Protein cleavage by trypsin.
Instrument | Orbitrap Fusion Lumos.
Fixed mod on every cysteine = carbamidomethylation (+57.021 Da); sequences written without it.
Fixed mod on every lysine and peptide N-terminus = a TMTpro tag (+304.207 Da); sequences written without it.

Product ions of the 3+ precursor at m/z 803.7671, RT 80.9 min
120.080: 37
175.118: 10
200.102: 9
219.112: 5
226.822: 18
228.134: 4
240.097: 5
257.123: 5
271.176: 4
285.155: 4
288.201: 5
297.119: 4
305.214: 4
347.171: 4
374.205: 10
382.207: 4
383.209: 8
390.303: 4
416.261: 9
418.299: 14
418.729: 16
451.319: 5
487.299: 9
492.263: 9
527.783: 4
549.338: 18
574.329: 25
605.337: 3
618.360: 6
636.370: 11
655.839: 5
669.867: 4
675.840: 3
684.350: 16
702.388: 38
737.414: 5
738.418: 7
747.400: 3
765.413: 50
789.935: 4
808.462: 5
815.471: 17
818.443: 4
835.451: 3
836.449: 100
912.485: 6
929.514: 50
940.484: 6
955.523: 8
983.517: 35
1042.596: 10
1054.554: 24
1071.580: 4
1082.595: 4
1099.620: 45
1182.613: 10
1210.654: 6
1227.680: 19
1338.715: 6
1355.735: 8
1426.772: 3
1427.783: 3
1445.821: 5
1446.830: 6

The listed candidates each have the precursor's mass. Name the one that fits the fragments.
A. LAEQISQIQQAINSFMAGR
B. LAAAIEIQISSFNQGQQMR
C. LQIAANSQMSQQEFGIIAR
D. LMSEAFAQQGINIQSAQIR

The answer is LMSEAFAQQGINIQSAQIR, option D.

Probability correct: 99%
Matched peaks: {"F immonium": 120.080, "y(1)": 175.118, "int(AQ)": 200.102, "int(AF)": 219.112, "int(IN)": 228.134, "int(QQ)": 257.123, "y(2)-NH3": 271.176, "int(GIN)": 285.155, "y(2)": 288.201, "cleaved tag": 305.214, "int(FAQ)": 347.171, "a(1)": 390.303, "y(3)": 416.261, "b(1)": 418.299, "y(4)": 487.299, "b(2)": 549.338, "y(5)": 574.329, "y(11)-H2O(2+)": 605.337, "b(3)-H2O": 618.360, "b(3)": 636.370, "y(6)": 702.388, "a(4)": 737.414, "b(4)-H2O": 747.400, "b(4)": 765.413, "y(7)": 815.471, "b(5)-H2O": 818.443, "b(5)": 836.449, "y(8)-NH3": 912.485, "y(8)": 929.514, "a(6)": 955.523, "b(6)": 983.517, "y(9)": 1042.596, "b(7)": 1054.554, "y(10)-NH3": 1082.595, "y(10)": 1099.620, "b(8)": 1182.613, "y(11)-NH3": 1210.654, "y(11)": 1227.680, "y(12)-NH3": 1338.715, "y(12)": 1355.735, "y(13)": 1426.772, "y(13) iso1": 1427.783}